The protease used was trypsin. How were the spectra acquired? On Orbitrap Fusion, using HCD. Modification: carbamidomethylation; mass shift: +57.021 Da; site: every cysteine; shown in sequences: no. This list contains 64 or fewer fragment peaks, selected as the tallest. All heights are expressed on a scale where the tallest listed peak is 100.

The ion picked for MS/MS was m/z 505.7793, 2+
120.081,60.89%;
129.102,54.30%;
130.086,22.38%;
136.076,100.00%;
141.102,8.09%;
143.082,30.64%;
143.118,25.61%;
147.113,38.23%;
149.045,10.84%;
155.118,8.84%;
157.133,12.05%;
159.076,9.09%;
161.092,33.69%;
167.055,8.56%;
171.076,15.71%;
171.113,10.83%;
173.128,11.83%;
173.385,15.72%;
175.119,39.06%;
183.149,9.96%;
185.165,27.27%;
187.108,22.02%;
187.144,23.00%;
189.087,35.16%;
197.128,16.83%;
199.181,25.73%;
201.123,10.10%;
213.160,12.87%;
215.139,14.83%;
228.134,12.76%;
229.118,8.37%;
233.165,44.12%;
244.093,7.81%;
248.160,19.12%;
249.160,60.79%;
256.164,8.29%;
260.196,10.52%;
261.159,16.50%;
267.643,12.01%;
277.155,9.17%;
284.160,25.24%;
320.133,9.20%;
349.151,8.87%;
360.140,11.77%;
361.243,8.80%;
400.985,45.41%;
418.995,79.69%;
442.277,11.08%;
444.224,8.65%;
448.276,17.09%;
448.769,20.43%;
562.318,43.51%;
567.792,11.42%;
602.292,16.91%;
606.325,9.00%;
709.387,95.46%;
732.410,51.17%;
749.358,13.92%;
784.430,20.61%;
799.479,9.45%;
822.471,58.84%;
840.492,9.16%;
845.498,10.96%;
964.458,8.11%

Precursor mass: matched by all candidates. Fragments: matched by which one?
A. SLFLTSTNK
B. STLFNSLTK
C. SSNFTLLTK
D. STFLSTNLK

B, peptide STLFNSLTK. Compare the matched b and y ions: 4 for A, 8 for B, 3 for C and 5 for D.

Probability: 0.99
Peak assignments:
120.081	imm(F)
129.102	y1-H2O
130.086	y1-NH3
147.113	y1
161.092	a2
171.076	b2-H2O
189.087	b2
248.160	y2
284.160	b3-H2O
349.151	internal FNS
361.243	y3
448.276	y4
562.318	y5
709.387	y6
822.471	y7